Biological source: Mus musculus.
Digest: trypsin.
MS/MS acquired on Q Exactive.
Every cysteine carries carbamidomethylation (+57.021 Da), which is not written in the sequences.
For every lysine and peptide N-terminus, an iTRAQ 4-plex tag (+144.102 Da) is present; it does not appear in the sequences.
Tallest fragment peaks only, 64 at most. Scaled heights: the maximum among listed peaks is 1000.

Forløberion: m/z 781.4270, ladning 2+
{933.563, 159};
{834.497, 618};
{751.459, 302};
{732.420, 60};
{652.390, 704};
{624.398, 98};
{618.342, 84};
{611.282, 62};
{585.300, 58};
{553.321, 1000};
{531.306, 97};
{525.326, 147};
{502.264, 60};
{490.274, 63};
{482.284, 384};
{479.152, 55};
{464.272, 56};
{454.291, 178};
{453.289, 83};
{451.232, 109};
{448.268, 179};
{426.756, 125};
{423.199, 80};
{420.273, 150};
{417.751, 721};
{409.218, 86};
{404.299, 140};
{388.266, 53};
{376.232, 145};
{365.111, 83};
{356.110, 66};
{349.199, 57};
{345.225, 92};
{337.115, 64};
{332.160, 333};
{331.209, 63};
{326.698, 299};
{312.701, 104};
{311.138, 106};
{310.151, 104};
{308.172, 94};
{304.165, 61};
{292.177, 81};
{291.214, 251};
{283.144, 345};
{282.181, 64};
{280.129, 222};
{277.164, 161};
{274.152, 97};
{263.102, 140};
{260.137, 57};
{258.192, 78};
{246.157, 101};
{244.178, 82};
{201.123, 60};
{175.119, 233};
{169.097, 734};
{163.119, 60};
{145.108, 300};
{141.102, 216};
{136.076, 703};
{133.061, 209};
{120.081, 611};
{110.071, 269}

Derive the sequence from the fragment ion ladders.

Precursor record: m/z 781.4270 | charge 2+ | neutral mass 1560.839 Da.

The y-ion series, read from the C-terminus, with a start of 19.018 (water plus a proton):
y1 133.061: +114.043 = N
y2 280.129: +147.068 = F
y(n) 611.282: +331.153 = a gap, left open
From: last y ion; to: whole peptide (MH+); difference: 950.56 = a gap, left open

b-ion series, N-terminus onward, starting at 1.007 (a proton):
b1 244.178: +243.171 = V with the terminal +144.10
b2 345.225: +101.047 = T
b3 482.284: +137.059 = H
b4 553.321: +71.037 = A
b5 652.390: +99.069 = V
b6 751.459: +99.069 = V

Between the cleavages of b 751.459 and y 611.282, by the precursor mass: 200.11 = a gap, perhaps L/I + S, or T + V

These steps get as far as VTHAVV(200.11 Da)(331.153 Da)FN, leaving the gaps open.

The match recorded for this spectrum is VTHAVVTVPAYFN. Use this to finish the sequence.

Gap 200.11 -> TV (200.116)
Gap 331.153 -> PAY (331.153)
Whole peptide: calculated 1560.842 Da, measured 1560.839.

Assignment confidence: confident, 99%
Identified fragments: [(553.321, "b4"), (169.097, "int PA"), (417.751, "b7-H2O(2+)"), (652.390, "b5"), (136.076, "Y immonium"), (834.497, "b7-H2O"), (120.081, "F immonium"), (482.284, "b3"), (283.144, "int YF-CO"), (332.160, "int PAY"), (751.459, "b6"), (145.108, "intact tag"), (110.071, "H immonium"), (280.129, "y2"), (141.102, "int PA-CO"), (133.061, "y1"), (454.291, "a3"), (933.563, "b8-H2O"), (525.326, "a4"), (376.232, "b6(2+)"), (263.102, "y2-NH3"), (426.756, "b7(2+)"), (311.138, "int YF"), (310.151, "int THA"), (624.398, "a5"), (308.172, "int HAV"), (345.225, "b2"), (409.218, "int THAV"), (244.178, "b1"), (611.282, "y5"), (201.123, "int VT"), (464.272, "b3-H2O")]